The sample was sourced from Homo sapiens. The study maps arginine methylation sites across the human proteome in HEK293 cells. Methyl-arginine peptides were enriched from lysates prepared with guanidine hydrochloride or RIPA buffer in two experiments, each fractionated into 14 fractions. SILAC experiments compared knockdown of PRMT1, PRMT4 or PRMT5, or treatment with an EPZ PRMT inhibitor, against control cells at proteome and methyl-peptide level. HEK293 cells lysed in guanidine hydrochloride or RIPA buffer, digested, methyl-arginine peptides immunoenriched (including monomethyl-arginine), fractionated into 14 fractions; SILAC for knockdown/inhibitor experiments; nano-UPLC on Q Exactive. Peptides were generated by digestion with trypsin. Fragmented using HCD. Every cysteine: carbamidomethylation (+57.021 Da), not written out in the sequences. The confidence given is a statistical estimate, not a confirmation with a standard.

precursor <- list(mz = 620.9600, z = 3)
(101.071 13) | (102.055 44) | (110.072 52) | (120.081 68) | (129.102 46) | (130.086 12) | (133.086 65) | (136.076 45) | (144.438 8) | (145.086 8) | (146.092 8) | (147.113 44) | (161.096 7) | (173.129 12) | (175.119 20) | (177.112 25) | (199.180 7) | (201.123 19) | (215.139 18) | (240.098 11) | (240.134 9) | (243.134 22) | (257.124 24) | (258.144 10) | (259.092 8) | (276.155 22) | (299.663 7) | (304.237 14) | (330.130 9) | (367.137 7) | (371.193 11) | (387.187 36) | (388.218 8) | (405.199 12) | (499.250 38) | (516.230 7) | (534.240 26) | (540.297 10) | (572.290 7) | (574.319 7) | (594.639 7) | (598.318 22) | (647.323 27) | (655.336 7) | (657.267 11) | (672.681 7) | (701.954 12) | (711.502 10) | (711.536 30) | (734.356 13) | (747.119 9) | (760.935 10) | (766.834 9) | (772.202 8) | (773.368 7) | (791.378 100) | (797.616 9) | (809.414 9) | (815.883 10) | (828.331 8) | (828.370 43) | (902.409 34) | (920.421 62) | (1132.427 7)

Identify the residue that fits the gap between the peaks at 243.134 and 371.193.
The match is glutamine (Q): gap 128.059, residue mass 128.059.

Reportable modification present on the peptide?
Yes, this peptide has deamidation on Q14.

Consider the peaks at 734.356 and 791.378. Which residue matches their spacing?
Difference 57.022, in line with glycine (G) (residue mass 57.021).

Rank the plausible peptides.
LEQQVDDLEGSLEQ(deam)EK
Match confidence: 0.99
Could also be: none found

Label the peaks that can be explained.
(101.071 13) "immonium Q" | (102.055 44) "immonium E" | (110.072 52) "none" | (120.081 68) "none" | (129.102 46) "y1-H2O" | (130.086 12) "y1-NH3" | (133.086 65) "none" | (136.076 45) "none" | (144.438 8) "none" | (145.086 8) "none" | (146.092 8) "none" | (147.113 44) "y1" | (161.096 7) "none" | (173.129 12) "int(SL-CO)" | (175.119 20) "none" | (177.112 25) "none" | (199.180 7) "none" | (201.123 19) "int(SL)" | (215.139 18) "a2" | (240.098 11) "none" | (240.134 9) "none" | (243.134 22) "b2" | (257.124 24) "int(QQ)" | (258.144 10) "y2-H2O" | (259.092 8) "int(EQ(deam))" | (276.155 22) "y2" | (299.663 7) "none" | (304.237 14) "none" | (330.130 9) "int(VDD)" | (367.137 7) "none" | (371.193 11) "b3" | (387.187 36) "y3-H2O" | (388.218 8) "none" | (405.199 12) "y3" | (499.250 38) "b4" | (516.230 7) "y4-H2O" | (534.240 26) "y4" | (540.297 10) "none" | (572.290 7) "none" | (574.319 7) "none" | (594.639 7) "none" | (598.318 22) "b5" | (647.323 27) "y5" | (655.336 7) "none" | (657.267 11) "none" | (672.681 7) "none" | (701.954 12) "none" | (711.502 10) "none" | (711.536 30) "none" | (734.356 13) "y6" | (747.119 9) "none" | (760.935 10) "none" | (766.834 9) "none" | (772.202 8) "none" | (773.368 7) "y7-H2O" | (791.378 100) "y7" | (797.616 9) "none" | (809.414 9) "none" | (815.883 10) "none" | (828.331 8) "none" | (828.370 43) "b7" | (902.409 34) "y8-H2O" | (920.421 62) "y8" | (1132.427 7) "none"

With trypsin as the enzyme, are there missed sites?
There are none.

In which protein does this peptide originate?
Myosin-2 (MYH2, Q9UKX2), residues 1033 to 1048; it is shared, with other genes numbering 5.

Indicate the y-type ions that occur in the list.
y1, y2, y3, y4, y5, y6, y7 and y8.

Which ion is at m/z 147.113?
The peak at m/z 147.113 is y1: the last residue (K), charge 1+.